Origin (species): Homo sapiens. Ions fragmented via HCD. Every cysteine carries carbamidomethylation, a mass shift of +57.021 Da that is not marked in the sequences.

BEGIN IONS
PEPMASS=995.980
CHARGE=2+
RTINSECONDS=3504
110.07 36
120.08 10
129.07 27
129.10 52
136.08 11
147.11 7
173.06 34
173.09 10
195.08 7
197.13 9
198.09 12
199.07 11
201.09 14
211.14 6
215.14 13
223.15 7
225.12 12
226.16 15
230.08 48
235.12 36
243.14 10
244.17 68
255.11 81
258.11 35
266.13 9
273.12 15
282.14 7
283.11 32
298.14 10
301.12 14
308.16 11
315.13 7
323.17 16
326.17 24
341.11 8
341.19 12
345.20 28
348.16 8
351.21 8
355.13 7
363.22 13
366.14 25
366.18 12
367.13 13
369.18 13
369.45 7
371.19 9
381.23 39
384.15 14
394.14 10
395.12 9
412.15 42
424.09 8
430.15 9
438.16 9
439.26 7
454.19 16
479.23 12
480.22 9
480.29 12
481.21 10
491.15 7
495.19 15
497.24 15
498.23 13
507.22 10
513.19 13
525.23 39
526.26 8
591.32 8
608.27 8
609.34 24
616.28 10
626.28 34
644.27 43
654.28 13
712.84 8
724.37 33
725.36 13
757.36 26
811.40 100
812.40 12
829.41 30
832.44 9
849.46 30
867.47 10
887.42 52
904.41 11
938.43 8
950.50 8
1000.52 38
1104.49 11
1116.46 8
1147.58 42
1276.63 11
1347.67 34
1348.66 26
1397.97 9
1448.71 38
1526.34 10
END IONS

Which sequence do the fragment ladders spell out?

Neutral precursor mass: 1989.945 Da, from m/z 995.980 at charge 2+.

From a start of water plus a proton (19.018), the y ions read from the C-terminal end:
y1 147.11: +128.09 = K
y2 244.17: +97.06 = P
y3 381.23: +137.06 = H
y4 480.29: +99.06 = V
y5 609.34: +129.05 = E
y6 724.37: +115.03 = D
y7 887.42: +163.05 = Y
y8 1000.52: +113.10 = L/I
y9 1147.58: +147.06 = F
y10 1276.63: +129.05 = E
y11 1347.67: +71.04 = A
y12 1448.71: +101.04 = T
Gap between the last y ion and the whole peptide (MH+): 542.24 = residues not identified by this step

b ions read from the N-terminal end; the starting point is a proton (1.007):
b2 173.06: +172.05 = maybe D + G; order not shown
b3 230.08: +57.02 = G
b4 301.12: +71.04 = A
b5 430.15: +129.03 = E

The complement of y 1448.71 lies 113.10 from b 430.15: L/I

Partial sequence: [172.05 Da]GAELTAEFLYDEVHPK. Leu and Ile weigh the same, so both are written L.

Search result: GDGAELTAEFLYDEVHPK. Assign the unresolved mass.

172.05 = GD (calculated 172.048)
Calculated mass 1989.932 Da; observed 1989.945 Da.

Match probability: 99%
Peak annotations: 110.07 is imm(H), 120.08 is imm(F), 129.10 is y1-H2O, 136.08 is imm(Y), 147.11 is y1, 173.06 is b2, 226.16 is y2-H2O, 230.08 is b3, 244.17 is y2, 258.11 is int(GAE), 273.12 is a4, 283.11 is b4-H2O, 301.12 is b4, 363.22 is y3-H2O, 366.18 is int(EVH), 371.19 is int(GAEL), 381.23 is y3, 412.15 is b5-H2O, 430.15 is b5, 480.29 is y4, 481.21 is int(DEVH), 525.23 is b6-H2O, 591.32 is y5-H2O, 609.34 is y5, 626.28 is b7-H2O, 724.37 is y6, 887.42 is y7, 1000.52 is y8, 1147.58 is y9, 1276.63 is y10, 1347.67 is y11, 1448.71 is y12